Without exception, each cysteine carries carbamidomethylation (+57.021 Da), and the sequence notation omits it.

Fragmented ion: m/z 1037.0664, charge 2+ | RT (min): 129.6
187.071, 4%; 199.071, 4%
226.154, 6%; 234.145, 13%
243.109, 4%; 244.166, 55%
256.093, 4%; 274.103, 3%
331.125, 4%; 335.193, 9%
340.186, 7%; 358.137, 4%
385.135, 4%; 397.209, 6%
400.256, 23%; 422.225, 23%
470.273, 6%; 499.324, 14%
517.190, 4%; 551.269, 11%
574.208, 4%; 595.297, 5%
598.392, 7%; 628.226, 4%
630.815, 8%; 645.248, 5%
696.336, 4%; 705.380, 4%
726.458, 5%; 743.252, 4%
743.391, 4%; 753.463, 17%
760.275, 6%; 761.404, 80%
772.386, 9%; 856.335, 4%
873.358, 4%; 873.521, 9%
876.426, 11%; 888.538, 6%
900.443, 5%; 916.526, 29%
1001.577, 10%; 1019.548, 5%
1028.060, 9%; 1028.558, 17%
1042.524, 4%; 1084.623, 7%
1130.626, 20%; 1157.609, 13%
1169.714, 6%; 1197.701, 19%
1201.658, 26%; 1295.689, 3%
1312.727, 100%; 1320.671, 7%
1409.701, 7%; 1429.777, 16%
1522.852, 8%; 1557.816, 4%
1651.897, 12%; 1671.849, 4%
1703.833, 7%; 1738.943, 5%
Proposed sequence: RLAELGIYPAIDPLESTSK
Probability correct: 99%
PTMs: none; Formula: C93H153N23O30; Mass error: +1.4 ppm; Share of listed intensity explained: 55%; Cleavages seen: 10 of 18; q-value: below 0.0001; From protein: ATP synthase subunit beta (atpD, O67828); Stretches of unproven order: R1-E4, L5-I7, P9-A10, P13-L14, S18-K19
Peak identities: y2 = 234.145, y3 = 335.193, internal-PLE = 340.186, internal-PAID = 397.209, y4 = 422.225, b4 = 470.273, y5 = 551.269, y7-H2O = 743.391, b7 = 753.463, y7 = 761.404, y8 = 876.426, b8 = 916.526, precursor-H2O++ = 1028.060, precursor-NH3++ = 1028.558, b10 = 1084.623, y11 = 1157.609, b11 = 1197.701, b12 = 1312.727, y12 = 1320.671, b14 = 1522.852, b15 = 1651.897, b16 = 1738.943

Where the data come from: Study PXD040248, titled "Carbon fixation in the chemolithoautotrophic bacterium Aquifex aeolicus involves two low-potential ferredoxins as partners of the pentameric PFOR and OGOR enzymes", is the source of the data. The sample was taken from Aquifex aeolicus. Conditions of this sample: strain: VF5; material: cells; medium: SME mineral medium with thiosulfate under H2/CO2; time: late exponential phase; extract: total protein extract (5% SDS), S-Trap digestion. Proteolysis: trypsin. The measurements used Q Exactive as the mass spectrometer and HCD for fragmentation.